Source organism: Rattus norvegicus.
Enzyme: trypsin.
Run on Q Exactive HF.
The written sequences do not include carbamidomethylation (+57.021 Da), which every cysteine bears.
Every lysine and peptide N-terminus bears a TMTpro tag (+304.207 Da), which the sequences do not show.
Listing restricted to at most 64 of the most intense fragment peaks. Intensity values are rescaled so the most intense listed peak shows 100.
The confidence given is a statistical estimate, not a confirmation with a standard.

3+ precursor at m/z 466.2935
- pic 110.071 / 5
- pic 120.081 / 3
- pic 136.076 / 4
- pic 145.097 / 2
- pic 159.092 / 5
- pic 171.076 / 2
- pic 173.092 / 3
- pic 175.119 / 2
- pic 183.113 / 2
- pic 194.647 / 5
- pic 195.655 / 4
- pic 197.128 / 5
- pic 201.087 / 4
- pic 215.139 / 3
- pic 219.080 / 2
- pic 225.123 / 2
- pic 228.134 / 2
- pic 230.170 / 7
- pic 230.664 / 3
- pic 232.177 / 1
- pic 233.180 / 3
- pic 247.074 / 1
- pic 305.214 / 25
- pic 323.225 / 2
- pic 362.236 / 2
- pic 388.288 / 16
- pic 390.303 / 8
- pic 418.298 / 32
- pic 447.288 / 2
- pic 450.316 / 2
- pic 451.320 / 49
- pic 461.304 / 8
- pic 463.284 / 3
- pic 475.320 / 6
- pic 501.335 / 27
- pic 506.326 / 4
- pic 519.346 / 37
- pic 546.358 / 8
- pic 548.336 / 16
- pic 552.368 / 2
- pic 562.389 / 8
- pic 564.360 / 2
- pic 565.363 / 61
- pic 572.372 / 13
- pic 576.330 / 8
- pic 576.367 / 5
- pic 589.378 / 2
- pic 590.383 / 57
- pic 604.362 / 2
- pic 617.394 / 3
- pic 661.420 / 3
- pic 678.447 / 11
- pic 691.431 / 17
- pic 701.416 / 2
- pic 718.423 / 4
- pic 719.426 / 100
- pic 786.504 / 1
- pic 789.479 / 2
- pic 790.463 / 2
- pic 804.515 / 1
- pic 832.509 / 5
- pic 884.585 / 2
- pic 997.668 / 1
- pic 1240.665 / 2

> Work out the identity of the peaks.
145.097: internal-TA-CO, 173.092: internal-TA, 201.087: internal-AE, 228.134: internal-LN, 305.214: whole tag, 390.303: a1+, 418.298: b1+, 451.320: y1+, 501.335: b2-H2O+, 519.346: b2+, 548.336: y2-NH3+, 562.389: a3+, 565.363: y2+, 572.372: b3-H2O+, 590.383: b3+, 661.420: y3-NH3+, 678.447: y3+, 691.431: a4+, 701.416: b4-H2O+, 719.426: b4+, 789.479: y4-H2O+, 790.463: y4-NH3+, 804.515: a5+, 832.509: b5+

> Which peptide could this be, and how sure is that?
ITAELNK
Certainty: secure, 99%
Not ruled out: -